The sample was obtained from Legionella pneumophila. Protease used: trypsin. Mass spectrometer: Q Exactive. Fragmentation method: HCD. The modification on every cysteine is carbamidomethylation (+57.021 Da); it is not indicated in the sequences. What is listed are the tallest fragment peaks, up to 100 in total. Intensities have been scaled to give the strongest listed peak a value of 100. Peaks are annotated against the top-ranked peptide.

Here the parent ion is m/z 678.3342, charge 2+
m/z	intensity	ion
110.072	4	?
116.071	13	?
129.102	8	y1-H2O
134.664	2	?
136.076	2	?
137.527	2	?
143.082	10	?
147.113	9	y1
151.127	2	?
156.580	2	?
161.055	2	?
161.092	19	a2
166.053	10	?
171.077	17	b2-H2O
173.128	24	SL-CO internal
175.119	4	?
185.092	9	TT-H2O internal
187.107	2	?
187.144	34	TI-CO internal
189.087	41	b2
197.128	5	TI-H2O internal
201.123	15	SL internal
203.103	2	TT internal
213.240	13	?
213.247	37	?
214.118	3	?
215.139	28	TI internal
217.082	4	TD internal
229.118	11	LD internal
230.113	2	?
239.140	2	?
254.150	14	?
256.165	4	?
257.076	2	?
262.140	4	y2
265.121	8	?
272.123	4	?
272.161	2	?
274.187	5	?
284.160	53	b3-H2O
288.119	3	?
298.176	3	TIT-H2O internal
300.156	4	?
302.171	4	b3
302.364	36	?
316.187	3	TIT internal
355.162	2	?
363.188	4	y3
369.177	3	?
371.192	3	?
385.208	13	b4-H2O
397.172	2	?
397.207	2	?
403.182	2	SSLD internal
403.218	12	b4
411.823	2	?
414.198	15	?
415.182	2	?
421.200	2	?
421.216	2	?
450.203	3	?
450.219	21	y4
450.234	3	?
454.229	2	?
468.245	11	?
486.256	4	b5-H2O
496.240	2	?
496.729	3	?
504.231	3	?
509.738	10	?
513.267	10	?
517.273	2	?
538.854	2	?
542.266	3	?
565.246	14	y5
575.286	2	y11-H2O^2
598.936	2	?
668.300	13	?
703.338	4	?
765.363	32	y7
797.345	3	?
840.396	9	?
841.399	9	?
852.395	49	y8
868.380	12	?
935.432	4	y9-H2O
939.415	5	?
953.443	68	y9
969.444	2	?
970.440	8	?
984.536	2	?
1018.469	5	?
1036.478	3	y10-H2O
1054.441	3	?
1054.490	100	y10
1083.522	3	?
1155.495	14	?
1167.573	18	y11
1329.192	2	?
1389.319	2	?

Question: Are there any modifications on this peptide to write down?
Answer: No.

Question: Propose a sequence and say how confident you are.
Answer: STITTSSLDSTDK
How sure: secure

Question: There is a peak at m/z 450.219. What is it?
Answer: You are looking at y4 at m/z 450.219, which corresponds to the last 4 residues (STDK), charge 1+.

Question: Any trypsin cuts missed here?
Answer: No.

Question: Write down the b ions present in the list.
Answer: b2, b3 and b4.

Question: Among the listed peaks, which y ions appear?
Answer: y1, y2, y3, y4, y5, y7, y8, y9, y10 and y11.